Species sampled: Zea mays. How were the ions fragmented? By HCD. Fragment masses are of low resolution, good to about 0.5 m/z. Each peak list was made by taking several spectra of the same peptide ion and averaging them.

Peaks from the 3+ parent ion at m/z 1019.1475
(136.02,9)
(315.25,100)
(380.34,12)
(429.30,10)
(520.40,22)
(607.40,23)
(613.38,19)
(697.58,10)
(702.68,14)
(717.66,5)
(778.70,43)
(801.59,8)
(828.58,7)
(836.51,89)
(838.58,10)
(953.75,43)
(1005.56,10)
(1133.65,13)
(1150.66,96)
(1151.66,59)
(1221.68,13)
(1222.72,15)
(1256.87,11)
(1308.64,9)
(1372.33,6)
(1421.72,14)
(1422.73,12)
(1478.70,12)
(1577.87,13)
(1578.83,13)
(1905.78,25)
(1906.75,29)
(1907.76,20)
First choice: KFAHQDEYDSSIGVAEGAPPELTSPNPAQ [highly likely, 90%]
PTMs: none; Calculated mass: 3054.4207 Da; Cleavages seen: 7 of 28; Order not shown by the fragments: K1-S11, G13-G17, P19-T23, S24-P25, P27-Q29
Peak annotations:
m/z 315.25: y3
m/z 1150.66: y11
m/z 1151.66: y11 iso1
m/z 953.75: b18++
m/z 613.38: y6
m/z 1421.72: b12
m/z 1221.68: y12
m/z 1133.65: y11-NH3
m/z 1577.87: y16 or b14
m/z 1478.70: b13 or y15
m/z 1422.73: b12 iso1
m/z 1256.87: b24-H2O++
m/z 429.30: y4
m/z 1308.64: b11
m/z 136.02: immonium Y
m/z 828.58: a7